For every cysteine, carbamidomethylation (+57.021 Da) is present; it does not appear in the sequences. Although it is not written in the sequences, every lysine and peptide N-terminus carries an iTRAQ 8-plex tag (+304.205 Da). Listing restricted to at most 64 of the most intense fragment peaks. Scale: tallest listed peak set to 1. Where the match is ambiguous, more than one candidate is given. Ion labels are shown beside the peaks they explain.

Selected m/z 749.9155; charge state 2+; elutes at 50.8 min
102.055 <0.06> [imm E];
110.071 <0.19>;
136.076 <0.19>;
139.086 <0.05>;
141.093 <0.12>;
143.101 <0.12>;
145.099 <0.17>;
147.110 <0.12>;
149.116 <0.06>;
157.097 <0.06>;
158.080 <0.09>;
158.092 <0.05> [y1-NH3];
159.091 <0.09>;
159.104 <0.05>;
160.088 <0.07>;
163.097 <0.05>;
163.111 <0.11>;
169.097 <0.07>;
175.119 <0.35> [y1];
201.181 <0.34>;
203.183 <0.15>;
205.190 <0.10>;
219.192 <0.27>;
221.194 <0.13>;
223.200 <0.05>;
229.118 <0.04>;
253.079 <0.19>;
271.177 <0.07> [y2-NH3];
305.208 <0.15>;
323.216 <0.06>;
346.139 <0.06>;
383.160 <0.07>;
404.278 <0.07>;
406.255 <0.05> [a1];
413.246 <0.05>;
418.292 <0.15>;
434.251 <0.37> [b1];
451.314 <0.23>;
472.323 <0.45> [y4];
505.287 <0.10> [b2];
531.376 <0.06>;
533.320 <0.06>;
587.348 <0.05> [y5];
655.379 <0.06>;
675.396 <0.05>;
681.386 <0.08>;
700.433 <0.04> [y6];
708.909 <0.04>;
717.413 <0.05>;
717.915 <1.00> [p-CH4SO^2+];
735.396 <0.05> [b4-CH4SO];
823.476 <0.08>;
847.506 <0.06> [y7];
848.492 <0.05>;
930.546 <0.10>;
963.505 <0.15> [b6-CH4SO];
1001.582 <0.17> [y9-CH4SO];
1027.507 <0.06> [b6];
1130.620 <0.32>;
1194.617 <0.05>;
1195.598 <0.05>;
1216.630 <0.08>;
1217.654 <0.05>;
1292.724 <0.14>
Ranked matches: {"EAM(ox)FIDLALR": "99%"}
PTMs: oxidation on M3
Molecular formula: C60[13C]7H111N16[15N]O19S
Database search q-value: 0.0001
Cleavage: one end was not made by the enzyme

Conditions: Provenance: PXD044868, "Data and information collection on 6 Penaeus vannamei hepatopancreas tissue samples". The specimen is from Penaeus vannamei. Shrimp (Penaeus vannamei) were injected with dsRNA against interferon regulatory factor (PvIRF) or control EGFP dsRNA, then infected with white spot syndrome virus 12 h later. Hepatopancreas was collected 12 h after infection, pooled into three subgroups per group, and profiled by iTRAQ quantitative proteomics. The sample: material: hepatopancreas; treatment: white spot syndrome virus infection; time: 12 h post infection. Peptides were generated by digestion with trypsin. Acquisition was done on Q Exactive HF.